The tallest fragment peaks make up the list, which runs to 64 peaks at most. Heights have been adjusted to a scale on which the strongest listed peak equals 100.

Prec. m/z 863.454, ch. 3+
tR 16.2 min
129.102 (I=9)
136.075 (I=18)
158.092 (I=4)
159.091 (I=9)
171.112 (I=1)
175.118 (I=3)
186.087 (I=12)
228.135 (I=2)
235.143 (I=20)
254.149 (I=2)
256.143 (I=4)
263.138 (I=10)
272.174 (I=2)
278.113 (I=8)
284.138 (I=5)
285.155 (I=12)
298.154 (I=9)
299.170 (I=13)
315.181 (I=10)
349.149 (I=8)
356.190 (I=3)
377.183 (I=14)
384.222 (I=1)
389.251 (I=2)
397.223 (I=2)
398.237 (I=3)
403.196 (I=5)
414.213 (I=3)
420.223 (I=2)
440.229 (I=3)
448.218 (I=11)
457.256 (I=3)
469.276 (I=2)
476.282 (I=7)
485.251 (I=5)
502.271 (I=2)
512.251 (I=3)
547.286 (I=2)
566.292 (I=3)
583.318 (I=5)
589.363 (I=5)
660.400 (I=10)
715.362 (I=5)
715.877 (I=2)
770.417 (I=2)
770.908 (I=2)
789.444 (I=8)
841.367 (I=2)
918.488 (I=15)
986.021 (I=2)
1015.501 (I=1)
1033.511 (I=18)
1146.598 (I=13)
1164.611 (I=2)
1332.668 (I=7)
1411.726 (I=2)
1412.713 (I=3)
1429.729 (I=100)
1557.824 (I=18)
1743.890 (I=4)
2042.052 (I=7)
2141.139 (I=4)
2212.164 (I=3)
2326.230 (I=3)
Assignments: y1 +R (175.118), y3 +TL (389.251), y4 +S (476.282), y5 +I (589.363), y6 +A (660.400), y7 +E (789.444), y8 +E (918.488), y9 +D (1033.511), y10 +L (1146.598), y11 +W (1332.668), y12 +P (1429.729), y12^2 (715.362), y13 +K (1557.824), y14 +W (1743.890), y16^2 +NL (986.021), y17 +A (2042.052), y18 +V (2141.139), y19 +A (2212.164), y20 +N (2326.230), b2 +VY (263.138), b3 +N (377.183), b4 +A (448.218), b5 +V (547.286), y1-NH3 (158.092), y9-H2O (1015.501), y12-H2O (1411.726), y12-NH3 (1412.713), y13-H2O^2 (770.417), y13-NH3^2 (770.908), a2 (235.143), a4 (420.223), internal AV (171.112), internal NA (186.087), internal NL (228.135), internal PW-CO (256.143), internal YN (278.113), internal PW (284.138), internal NAV (285.155), internal ANL (299.170), internal WK (315.181), internal YNA (349.149), internal NAVA (356.190), internal PWL (397.223), internal VANL (398.237), internal NLW (414.213), internal ANLW (485.251), internal PWLD (512.251), imm Y (136.075), imm W (159.091)
Sequence: VYNAVANLWKPWLDEEAISTLR [near certain, 99%]
Theoretical neutral mass: 2587.3435 Da | Bonds covered: 18 of 21 | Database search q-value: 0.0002 | Measured neutral mass: 2587.340 Da | Order taken from the database: V1-Y2, N7-L8, T20-L21

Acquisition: Protein digestion was performed with trypsin. Note that the instrument was Orbitrap Fusion Lumos.